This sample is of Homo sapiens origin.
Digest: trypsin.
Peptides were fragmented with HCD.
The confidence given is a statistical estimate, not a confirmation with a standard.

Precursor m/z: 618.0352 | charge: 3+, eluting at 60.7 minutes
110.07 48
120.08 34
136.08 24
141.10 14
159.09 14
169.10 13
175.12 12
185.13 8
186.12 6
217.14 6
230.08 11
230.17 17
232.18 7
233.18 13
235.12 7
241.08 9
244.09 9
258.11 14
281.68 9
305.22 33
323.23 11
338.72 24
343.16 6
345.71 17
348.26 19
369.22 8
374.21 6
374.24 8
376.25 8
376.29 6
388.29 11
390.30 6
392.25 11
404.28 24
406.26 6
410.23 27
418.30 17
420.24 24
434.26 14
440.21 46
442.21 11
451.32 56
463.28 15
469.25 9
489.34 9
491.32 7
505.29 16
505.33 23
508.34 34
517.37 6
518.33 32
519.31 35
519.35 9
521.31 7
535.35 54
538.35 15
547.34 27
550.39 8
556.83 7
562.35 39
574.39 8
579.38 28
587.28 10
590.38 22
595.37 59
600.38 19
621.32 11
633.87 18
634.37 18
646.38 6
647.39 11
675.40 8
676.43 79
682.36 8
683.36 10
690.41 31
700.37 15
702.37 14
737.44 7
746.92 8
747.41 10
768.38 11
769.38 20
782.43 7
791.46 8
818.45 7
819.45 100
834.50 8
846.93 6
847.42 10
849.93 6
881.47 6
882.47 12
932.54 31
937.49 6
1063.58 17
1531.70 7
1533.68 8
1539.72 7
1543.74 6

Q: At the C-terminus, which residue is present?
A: Residue: lysine (K).

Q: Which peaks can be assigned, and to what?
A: 281.68 y_3-NH3++; 305.22 intact tag; 338.72 y_4++; 451.32 y_1; 463.28 b_2; 491.32 y_2-NH3; 508.34 y_2; 562.35 b_3; 579.38 y_3; 676.43 y_4; 690.41 b_4; 791.46 a_5; 819.45 b_5; 932.54 b_6; 1063.58 b_7

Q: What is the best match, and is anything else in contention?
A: [TMTpro]-GTVQEIMIPAGK[TMTpro] (confidence 99%)

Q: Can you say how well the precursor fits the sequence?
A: We calculate m/z 618.0334, so the error is +2.8 ppm.